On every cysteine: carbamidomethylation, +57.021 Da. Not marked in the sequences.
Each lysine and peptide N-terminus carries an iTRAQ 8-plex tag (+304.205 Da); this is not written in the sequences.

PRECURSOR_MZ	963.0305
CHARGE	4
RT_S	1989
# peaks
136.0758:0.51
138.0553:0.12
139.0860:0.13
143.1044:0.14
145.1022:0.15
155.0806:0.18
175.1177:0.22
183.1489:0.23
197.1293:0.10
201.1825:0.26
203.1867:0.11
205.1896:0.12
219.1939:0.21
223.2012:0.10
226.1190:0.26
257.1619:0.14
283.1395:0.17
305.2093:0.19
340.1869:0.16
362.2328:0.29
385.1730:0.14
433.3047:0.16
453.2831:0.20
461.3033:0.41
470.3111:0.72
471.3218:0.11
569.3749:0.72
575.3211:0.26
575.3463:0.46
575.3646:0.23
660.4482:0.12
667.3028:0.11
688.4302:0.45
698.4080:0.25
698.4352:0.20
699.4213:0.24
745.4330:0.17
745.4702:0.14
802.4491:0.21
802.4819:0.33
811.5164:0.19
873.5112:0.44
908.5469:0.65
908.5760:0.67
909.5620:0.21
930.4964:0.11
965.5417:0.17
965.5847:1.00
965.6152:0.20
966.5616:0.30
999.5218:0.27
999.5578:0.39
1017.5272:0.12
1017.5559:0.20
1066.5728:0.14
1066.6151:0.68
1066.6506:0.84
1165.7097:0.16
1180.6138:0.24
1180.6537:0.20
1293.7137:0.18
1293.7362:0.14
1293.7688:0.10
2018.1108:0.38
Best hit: GVNIGGAGSYIYEKPSAEGPQVTGPIEVPVVR
Certainty: almost certain, 99%
Modified residues: only the fixed ones; Observed mass: 3848.093 Da; Residues the ladder does not order: G8-S9, Y12-K14, P15-P20, P29-V31
Interpreted peaks:
ion	m/z
y1	175.1177
y4	470.3111
y5	569.3749
y6	698.4080
y7	811.5164
y8	908.5469
y9	965.5847
y10	1066.6151
y11	1165.7097
y12	1293.7688
b1	362.2328
b2	461.3033
b3	575.3463
b4	688.4302
b6	802.4819
b7	873.5112
b9	1017.5559
b10	1180.6138
b11	1293.7137
b14	2018.1108
y2-NH3	257.1619
y4-NH3	453.2831
b9-H2O	999.5578
a2	433.3047
int(GP)	155.0806
int(VP)	197.1293
int(PQ)	226.1190
int(GPQ)	283.1395
int(PIE)	340.1869
int(PSAE)	385.1730
immonium Y	136.0758

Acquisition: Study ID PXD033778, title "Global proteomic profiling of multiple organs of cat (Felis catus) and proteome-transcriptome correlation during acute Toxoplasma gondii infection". Species: Felis catus. Conditions of this sample: time: 7 days post-infection. Digestion enzyme: trypsin. Instrument used: TripleTOF 5600.